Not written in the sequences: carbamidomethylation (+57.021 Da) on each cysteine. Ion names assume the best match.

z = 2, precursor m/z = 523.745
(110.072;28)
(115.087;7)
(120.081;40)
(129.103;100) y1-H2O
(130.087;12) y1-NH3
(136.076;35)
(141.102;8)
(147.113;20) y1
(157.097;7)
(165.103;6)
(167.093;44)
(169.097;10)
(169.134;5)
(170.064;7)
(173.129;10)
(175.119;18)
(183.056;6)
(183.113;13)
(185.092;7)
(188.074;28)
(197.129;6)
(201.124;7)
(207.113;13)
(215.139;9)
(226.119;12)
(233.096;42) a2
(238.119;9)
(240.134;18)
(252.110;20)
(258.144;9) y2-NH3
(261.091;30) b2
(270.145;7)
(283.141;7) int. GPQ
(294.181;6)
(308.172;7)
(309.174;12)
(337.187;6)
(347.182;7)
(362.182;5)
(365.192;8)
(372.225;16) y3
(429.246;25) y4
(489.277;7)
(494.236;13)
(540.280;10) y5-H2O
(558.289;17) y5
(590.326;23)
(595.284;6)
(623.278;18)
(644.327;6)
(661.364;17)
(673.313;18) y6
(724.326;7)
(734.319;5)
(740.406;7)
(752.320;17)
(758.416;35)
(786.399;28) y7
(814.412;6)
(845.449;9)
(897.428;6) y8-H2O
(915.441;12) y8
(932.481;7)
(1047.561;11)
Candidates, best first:
1) MELDEGPQK | confident
Chemical formula: C43H71N11O17S | Calculated mass: 1045.4750 Da | Matched intensity: 36% | Bond coverage: 7 of 8 | Species: Spodoptera frugiperda

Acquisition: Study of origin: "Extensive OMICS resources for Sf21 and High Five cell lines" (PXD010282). The study's record names Spodoptera frugiperda and Trichoplusia ni. Sample details: strain: Sf21; material: cells; extract: tryptic peptides, high pH reversed-phase prefractionated; method: MaxQuant Andromeda peak list, HCD FTMS. The digest was prepared with trypsin. The software merged each recognised isotope cluster into one peak at charge 1.